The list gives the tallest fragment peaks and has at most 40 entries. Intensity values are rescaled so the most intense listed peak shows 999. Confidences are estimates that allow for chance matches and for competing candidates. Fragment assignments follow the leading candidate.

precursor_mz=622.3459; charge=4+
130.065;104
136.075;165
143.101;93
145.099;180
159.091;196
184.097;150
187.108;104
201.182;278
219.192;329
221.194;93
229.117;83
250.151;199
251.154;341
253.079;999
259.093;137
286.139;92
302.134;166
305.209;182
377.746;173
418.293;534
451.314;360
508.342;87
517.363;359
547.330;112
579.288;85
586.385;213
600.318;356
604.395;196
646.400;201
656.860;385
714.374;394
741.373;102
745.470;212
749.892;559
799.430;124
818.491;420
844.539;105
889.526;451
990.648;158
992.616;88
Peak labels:
- 451.314: y1 +K[iTRAQ8plex]
- 377.746: y3^2 +FR
- 600.318: y7^2
- 656.860: y8^2 +L
- 714.374: y9^2 +D
- 749.892: y10^2 +A
- 799.430: y11^2 +V
- 418.293: b1 +[iTRAQ8plex]-I
- 517.363: b2 +V
- 604.395: b3 +S
- 818.491: b5 +VD
- 889.526: b6 +A
- 741.373: y10-NH3^2
- 586.385: b3-H2O
- 187.108: internal-VS
- 229.117: internal-DL
- 286.139: internal-VDA
- 302.134: internal-SVD
- 305.209: whole tag
Call: [iTRAQ8plex]-IVSVDAVADLSNEDFRK[iTRAQ8plex], 0.99
Modifications: an iTRAQ 8-plex tag on the N-terminus and an iTRAQ 8-plex tag on K17 | Elemental formula: C95[13C]14H180N28[15N]2O35 | Monoisotopic mass: 2485.3638 Da | Mass error: -3.7 ppm | Explained intensity: 55% | Cleavages seen: 11 of 16 | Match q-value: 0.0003 | Measured neutral mass: 2485.354 Da | Order not shown by the fragments: V4-D5, S11-D14, F15-R16

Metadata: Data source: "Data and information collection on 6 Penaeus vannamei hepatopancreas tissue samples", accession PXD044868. Material from Penaeus vannamei was analysed. Protease: trypsin. The spectra were recorded on Q Exactive HF.